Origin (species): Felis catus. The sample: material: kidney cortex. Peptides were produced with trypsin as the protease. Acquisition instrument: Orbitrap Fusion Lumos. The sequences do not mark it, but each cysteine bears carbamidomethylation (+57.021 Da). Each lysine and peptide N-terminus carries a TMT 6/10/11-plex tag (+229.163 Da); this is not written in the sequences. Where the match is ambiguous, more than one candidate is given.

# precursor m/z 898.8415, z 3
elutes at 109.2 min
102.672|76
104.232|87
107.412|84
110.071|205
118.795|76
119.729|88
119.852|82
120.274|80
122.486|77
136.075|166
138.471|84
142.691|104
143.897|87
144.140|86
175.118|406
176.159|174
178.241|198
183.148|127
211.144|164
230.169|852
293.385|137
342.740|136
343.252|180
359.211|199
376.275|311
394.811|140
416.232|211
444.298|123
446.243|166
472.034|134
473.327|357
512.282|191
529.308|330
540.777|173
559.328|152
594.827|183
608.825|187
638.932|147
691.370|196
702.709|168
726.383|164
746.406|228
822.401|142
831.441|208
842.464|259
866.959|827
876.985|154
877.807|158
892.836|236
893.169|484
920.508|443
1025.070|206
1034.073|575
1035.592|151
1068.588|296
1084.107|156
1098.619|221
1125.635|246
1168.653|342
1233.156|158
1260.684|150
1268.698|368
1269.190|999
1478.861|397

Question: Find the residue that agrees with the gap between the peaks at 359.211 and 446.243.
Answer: The match is serine (S): gap 87.032, residue mass 87.032.

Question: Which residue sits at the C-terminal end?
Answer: R, that is, arginine.

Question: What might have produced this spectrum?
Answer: ESLSGQAASRPLVASVGLNVPASVR
Match confidence: 0.99
Other possibilities: none

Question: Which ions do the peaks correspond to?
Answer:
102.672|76 [?]
104.232|87 [?]
107.412|84 [?]
110.071|205 [?]
118.795|76 [?]
119.729|88 [?]
119.852|82 [?]
120.274|80 [?]
122.486|77 [?]
136.075|166 [?]
138.471|84 [?]
142.691|104 [?]
143.897|87 [?]
144.140|86 [?]
175.118|406 [y1]
176.159|174 [?]
178.241|198 [?]
183.148|127 [?]
211.144|164 [?]
230.169|852 [cleaved tag]
293.385|137 [?]
342.740|136 [?]
343.252|180 [?]
359.211|199 [b1]
376.275|311 [?]
394.811|140 [?]
416.232|211 [?]
444.298|123 [?]
446.243|166 [b2]
472.034|134 [?]
473.327|357 [?]
512.282|191 [y5-NH3]
529.308|330 [y5]
540.777|173 [?]
559.328|152 [b3]
594.827|183 [?]
608.825|187 [b10^2+]
638.932|147 [?]
691.370|196 [?]
702.709|168 [?]
726.383|164 [?]
746.406|228 [?]
822.401|142 [?]
831.441|208 [b6]
842.464|259 [b15^2+]
866.959|827 [?]
876.985|154 [?]
877.807|158 [?]
892.836|236 [prec-H2O^3+]
893.169|484 [prec-NH3^3+]
920.508|443 [b17^2+]
1025.070|206 [y21^2+]
1034.073|575 [b19^2+]
1035.592|151 [?]
1068.588|296 [y22^2+]
1084.107|156 [?]
1098.619|221 [y11]
1125.635|246 [?]
1168.653|342 [y24^2+]
1233.156|158 [?]
1260.684|150 [b24^2+]
1268.698|368 [?]
1269.190|999 [?]
1478.861|397 [y15]

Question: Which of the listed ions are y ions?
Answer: y1, y5, y11, y15, y21, y22 and y24.

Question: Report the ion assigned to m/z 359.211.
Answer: The m/z 359.211 peak is b1, meaning the first residue (E), charge 1+.

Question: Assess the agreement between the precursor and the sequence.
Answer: The computed m/z is 898.8415; the error is therefore 0.0 ppm.

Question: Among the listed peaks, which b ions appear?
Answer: b1, b2, b3, b6, b10, b15, b17, b19 and b24.